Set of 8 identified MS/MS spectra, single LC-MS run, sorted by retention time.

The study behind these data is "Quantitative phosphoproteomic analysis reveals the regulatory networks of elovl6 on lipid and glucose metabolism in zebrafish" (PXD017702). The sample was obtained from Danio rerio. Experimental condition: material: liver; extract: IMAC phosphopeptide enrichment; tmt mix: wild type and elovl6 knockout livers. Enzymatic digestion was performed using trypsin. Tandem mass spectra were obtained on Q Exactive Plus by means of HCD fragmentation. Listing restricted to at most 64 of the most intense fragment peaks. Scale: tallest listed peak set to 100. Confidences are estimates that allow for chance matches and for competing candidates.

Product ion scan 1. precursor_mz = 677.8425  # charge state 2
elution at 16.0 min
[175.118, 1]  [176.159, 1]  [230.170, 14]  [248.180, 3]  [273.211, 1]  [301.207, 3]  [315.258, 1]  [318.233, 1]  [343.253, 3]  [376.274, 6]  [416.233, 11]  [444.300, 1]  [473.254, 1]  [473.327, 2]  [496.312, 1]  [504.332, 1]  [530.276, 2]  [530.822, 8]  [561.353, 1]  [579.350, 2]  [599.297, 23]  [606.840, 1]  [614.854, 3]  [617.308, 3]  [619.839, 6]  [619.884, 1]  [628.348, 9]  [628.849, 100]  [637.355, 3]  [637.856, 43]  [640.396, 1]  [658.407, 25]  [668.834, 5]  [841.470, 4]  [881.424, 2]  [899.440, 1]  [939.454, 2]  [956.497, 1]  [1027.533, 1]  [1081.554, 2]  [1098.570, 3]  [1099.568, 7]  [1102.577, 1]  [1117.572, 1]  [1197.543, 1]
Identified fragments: 376.274 is y1 +K(tmt), 504.332 is y2 +Q, 561.353 is y3 +G, 658.407 is y4 +P, 939.454 is y7 +GGS(ph), 301.207 is b1 +(tmt)-A, 416.233 is b2 +D, 473.254 is b3 +G, 530.276 is b4 +G, 640.396 is y4-H2O, 841.470 is y7-H3PO4, 956.497 is y8-H3PO4, 599.297 is b5-H3PO4, 881.424 is b8-H3PO4, 273.211 is a1, 628.849 is precursor-H3PO4++, 668.834 is precursor-H2O++, 230.170 is intact tag
Putative IDs:
1) (tmt)-ADGGS(ph)PGQK(tmt) [99%]

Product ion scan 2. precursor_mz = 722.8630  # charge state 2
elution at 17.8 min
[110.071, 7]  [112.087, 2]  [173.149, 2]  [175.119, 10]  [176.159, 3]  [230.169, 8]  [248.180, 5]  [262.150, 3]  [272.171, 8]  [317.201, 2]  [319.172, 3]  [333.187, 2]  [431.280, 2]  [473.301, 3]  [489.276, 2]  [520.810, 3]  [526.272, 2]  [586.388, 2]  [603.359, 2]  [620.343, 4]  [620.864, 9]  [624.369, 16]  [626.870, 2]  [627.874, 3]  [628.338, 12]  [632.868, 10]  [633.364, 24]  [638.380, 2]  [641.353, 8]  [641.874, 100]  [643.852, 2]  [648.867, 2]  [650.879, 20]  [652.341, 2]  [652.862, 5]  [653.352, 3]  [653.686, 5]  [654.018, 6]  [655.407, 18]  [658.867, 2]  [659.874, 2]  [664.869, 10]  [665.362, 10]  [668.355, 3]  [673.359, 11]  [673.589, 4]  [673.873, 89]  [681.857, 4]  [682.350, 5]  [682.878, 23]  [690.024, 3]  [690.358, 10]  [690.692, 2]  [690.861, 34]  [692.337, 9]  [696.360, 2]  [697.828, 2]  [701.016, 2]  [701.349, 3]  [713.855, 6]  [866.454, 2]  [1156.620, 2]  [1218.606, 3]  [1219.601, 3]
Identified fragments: 175.119 is y1 +R, 262.150 is y2 +S, 692.337 is y6, 317.201 is b1 +(tmt)-S, 473.301 is b2 +R, 586.388 is b3 +L, 628.338 is y6-CH4SO, 655.407 is b4-H3PO4, 673.873 is precursor-H3PO4++, 690.861 is precursor-CH4SO++, 713.855 is precursor-H2O++, 112.087 is imm R-NH3, 230.169 is intact tag
Putative IDs:
1) (tmt)-SRLS(ph)PVSM(ox)SR [99%]

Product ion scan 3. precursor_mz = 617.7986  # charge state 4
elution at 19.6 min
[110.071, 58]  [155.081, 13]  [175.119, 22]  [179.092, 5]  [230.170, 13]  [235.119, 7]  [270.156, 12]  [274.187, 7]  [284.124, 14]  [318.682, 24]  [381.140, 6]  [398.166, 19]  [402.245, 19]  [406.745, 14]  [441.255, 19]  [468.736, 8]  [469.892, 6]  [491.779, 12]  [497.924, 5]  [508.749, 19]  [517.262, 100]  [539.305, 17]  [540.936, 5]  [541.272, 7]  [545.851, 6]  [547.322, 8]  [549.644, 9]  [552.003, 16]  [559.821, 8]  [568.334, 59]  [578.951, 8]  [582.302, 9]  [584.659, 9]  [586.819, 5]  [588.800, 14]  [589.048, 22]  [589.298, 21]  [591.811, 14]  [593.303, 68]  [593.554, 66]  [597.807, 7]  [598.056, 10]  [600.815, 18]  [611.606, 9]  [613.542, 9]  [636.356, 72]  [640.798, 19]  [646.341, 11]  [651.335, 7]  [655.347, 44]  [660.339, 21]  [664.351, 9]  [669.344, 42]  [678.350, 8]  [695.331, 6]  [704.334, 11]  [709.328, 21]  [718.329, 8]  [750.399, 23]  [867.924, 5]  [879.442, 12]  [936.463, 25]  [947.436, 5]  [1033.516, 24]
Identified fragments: 175.119 is y1 +R, 274.187 is y2 +V, 402.245 is y3 +Q, 539.305 is y4 +H, 270.156 is y4++, 636.356 is y5 +P, 318.682 is y5++, 750.399 is y6 +N, 879.442 is y7 +E, 936.463 is y8 +G, 468.736 is y8++, 1033.516 is y9 +P, 517.262 is y9++, 406.745 is b5++, 718.329 is b10++, 611.606 is b14+++, 508.749 is y9-NH3++, 441.255 is b6-H3PO4++, 491.779 is b7-H3PO4++, 600.815 is b9-H3PO4++, 640.798 is b9-H2O++, 669.344 is b10-H3PO4++, 709.328 is b10-H2O++, 867.924 is b14-H3PO4++, 593.303 is precursor-H3PO4++++, 613.542 is precursor-NH3++++, 155.081 is int. PG, 235.119 is int. HP, 284.124 is int. PGE, 398.166 is int. PGEN, 110.071 is imm H, 230.170 is intact tag, 593.554 is precursor-H3PO4++++ isotope
Putative IDs:
1) (tmt)-PTLRDS(ph)TMSHPGENPHQVR [90%]
2) (tmt)-PTLRDST(ph)MSHPGENPHQVR [5%]
The doubt is over which residue is modified.

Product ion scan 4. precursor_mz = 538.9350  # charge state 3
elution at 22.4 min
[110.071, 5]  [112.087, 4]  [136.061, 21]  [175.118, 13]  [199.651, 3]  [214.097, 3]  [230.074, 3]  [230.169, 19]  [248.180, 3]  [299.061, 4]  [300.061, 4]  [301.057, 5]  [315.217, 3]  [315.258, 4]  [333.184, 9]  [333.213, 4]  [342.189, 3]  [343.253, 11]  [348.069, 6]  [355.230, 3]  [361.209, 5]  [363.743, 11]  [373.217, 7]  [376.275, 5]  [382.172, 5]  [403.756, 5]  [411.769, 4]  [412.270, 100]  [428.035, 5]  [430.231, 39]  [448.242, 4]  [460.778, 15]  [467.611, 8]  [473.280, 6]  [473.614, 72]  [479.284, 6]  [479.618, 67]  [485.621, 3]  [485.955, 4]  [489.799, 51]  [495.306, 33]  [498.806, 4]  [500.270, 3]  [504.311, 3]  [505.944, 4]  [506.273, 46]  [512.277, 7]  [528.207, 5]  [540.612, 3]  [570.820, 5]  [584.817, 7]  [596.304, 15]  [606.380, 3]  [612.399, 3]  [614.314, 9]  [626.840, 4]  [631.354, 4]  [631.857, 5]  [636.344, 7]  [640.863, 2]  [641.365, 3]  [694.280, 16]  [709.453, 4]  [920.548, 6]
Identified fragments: 175.118 is y1 +R, 315.217 is y3++ +PK(tmt), 363.743 is y4++ +P, 412.270 is y5++ +P, 361.209 is b1 +(tmt)-M, 528.207 is b2 +S(ph), 612.399 is y3-NH3, 709.453 is y4-NH3, 355.230 is y4-NH3++, 403.756 is y5-NH3++, 495.306 is y7-H3PO4++, 430.231 is b2-H3PO4, 694.280 is b4-H3PO4, 333.213 is a1, 506.273 is precursor-H3PO4+++, 112.087 is imm R-NH3, 230.169 is intact tag
Putative IDs:
1) (tmt)-MS(ph)PS(ph)PPPK(tmt)R [99%]

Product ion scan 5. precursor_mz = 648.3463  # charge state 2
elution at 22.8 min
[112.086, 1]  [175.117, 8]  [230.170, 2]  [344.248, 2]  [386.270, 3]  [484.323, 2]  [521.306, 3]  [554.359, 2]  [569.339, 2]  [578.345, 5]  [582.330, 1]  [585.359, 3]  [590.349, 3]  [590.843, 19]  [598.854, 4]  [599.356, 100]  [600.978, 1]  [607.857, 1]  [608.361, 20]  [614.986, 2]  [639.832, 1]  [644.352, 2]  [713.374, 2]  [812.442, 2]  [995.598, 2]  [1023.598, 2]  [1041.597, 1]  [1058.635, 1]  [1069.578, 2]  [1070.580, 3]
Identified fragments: 175.117 is y1 +R, 484.323 is y4 +PLV, 644.352 is y5 +C(cam), 386.270 is b1 +(tmt)-R, 713.374 is y6-H3PO4, 812.442 is y7-H3PO4, 554.359 is b3-H3PO4, 1023.598 is b7-H3PO4, 599.356 is precursor-H3PO4++, 639.832 is precursor-NH3++, 112.086 is imm R-NH3, 230.170 is intact tag
Putative IDs:
1) (tmt)-RVS(ph)C(cam)PLVR [99%]

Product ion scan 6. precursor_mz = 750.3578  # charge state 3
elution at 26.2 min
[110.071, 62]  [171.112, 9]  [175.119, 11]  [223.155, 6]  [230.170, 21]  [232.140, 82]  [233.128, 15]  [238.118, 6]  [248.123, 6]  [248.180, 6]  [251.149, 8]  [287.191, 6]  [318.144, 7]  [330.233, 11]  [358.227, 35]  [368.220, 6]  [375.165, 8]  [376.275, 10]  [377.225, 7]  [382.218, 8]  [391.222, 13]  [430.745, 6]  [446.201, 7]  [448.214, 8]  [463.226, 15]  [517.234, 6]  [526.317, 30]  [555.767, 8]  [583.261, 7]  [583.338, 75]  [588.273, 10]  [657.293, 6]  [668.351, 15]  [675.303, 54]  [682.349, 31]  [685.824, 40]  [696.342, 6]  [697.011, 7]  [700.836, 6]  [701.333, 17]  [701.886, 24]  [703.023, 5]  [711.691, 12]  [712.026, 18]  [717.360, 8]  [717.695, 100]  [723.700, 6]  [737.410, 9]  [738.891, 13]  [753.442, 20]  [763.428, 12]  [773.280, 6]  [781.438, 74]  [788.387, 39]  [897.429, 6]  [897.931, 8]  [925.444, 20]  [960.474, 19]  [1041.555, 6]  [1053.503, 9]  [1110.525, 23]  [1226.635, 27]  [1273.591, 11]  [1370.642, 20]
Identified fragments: 175.119 is y1 +R, 232.140 is y2 +G, 448.214 is y4 +TD, 773.280 is y7 +SAS(ph), 287.191 is b1 +(tmt)-G, 358.227 is b2 +A, 526.317 is b4 +PA, 583.338 is b5 +G, 781.438 is b7 +PT, 1041.555 is b9 +PY, 1226.635 is b12 +GGA, 682.349 is b13++ +H, 738.891 is b14++ +L, 517.234 is y5-H3PO4, 588.273 is y6-H3PO4, 675.303 is y7-H3PO4, 788.387 is y8-H3PO4, 925.444 is y9-H3PO4, 463.226 is y9-H3PO4++, 1053.503 is y11-H3PO4, 1110.525 is y12-H3PO4, 555.767 is y12-H3PO4++, 1273.591 is y13-H3PO4, 1370.642 is y14-H3PO4, 685.824 is y14-H3PO4++, 897.429 is y19-H3PO4++, 763.428 is b7-H2O, 960.474 is b19-H3PO4++, 330.233 is a2, 753.442 is a7, 717.695 is precursor-H3PO4+++, 223.155 is int. HL-CO, 251.149 is int. HL, 318.144 is int. PYG, 375.165 is int. PYGG, 446.201 is int. PYGGA, 583.261 is int. PYGGAH, 110.071 is imm H, 230.170 is intact tag, 897.931 is y19-H3PO4++ isotope
Putative IDs:
1) (tmt)-GAPAGPTPYGGAHLSAS(ph)TDGR [95%]

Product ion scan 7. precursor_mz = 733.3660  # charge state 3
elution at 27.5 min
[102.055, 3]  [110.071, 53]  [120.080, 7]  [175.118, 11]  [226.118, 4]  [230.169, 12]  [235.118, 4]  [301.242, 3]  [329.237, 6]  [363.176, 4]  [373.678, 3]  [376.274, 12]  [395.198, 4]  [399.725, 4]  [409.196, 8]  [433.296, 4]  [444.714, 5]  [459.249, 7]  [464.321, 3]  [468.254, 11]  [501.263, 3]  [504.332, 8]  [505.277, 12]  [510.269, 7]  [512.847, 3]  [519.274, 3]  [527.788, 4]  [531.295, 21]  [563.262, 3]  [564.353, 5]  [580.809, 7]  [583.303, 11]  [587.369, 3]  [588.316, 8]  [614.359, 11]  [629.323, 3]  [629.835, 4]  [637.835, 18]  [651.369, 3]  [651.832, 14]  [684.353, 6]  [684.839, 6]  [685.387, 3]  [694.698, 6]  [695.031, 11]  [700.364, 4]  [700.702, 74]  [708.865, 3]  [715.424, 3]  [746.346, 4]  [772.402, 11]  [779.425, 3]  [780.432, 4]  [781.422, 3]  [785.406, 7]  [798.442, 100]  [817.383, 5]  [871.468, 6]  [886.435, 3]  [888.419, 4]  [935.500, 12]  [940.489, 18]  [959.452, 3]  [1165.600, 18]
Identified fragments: 175.118 is y1 +R, 614.359 is y6, 798.442 is y8 +PS, 399.725 is y8++, 935.500 is y9 +H, 468.254 is y9++, 580.809 is y11++ +PQ, 329.237 is b1 +(tmt)-V, 531.295 is b3 +SD, 588.316 is b4 +G, 772.402 is b6 +PS, 871.468 is b7 +V, 780.432 is y8-H2O, 781.422 is y8-NH3, 459.249 is y9-H2O++, 785.406 is y16-H3PO4++, 886.435 is y18-H3PO4++, 940.489 is b8-H3PO4, 1165.600 is b10-H3PO4, 651.832 is b11-H3PO4++, 700.364 is b12-H3PO4++, 301.242 is a1, 700.702 is precursor-H3PO4+++, 226.118 is int. PQ, 235.118 is int. HP, 363.176 is int. PQH, 110.071 is imm H, 230.169 is intact tag
Putative IDs:
1) (tmt)-VSDGPSVS(ph)PQHPSPTAGLR [99%]

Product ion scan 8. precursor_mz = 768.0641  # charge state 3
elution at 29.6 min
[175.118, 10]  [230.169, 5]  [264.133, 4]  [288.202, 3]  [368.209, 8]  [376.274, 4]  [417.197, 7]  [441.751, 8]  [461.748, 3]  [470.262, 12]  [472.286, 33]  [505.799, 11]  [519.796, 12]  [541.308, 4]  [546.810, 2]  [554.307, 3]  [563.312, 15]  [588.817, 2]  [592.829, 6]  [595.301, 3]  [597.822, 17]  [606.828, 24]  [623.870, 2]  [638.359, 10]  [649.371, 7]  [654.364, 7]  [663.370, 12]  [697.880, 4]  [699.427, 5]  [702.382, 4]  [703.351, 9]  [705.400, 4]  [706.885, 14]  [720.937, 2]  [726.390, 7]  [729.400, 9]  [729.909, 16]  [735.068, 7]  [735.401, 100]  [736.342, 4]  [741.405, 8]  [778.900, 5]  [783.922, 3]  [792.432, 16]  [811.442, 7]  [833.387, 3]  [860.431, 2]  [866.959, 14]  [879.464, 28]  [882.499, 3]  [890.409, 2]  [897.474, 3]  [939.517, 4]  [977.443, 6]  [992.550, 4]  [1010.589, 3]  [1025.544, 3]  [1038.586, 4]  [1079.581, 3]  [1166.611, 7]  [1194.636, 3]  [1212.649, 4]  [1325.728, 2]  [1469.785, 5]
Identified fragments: 175.118 is y1 +R, 288.202 is y2 +L, 472.286 is y4 +PS, 736.342 is y6 +PS(ph), 833.387 is y7 +P, 417.197 is y7++, 890.409 is y8 +G, 977.443 is y9 +S, 882.499 is b6, 441.751 is b6++, 939.517 is b7 +G, 470.262 is b7++, 1038.586 is b8 +V, 519.796 is b8++, 563.312 is b9++ +S, 1212.649 is b10 +S, 606.828 is b10++, 1325.728 is b11 +I, 663.370 is b11++, 706.885 is b12++ +S, 1469.785 is b13 +G, 735.401 is b13++, 783.922 is b14++ +P, 541.308 is y5-H3PO4, 638.359 is y6-H3PO4, 368.209 is y7-H3PO4++, 792.432 is y8-H3PO4, 879.464 is y9-H3PO4, 992.550 is y10-H3PO4, 1079.581 is y11-H3PO4, 1166.611 is y12-H3PO4, 461.748 is b7-NH3++, 554.307 is b9-H2O++, 1194.636 is b10-H2O, 597.822 is b10-H2O++, 654.364 is b11-H2O++, 697.880 is b12-H2O++, 726.390 is b13-H2O++, 866.959 is b16-H3PO4++, 1010.589 is a8, 230.169 is intact tag
Putative IDs:
1) (tmt)-RAPQAEGVSSISGPPS(ph)PSLR [99%]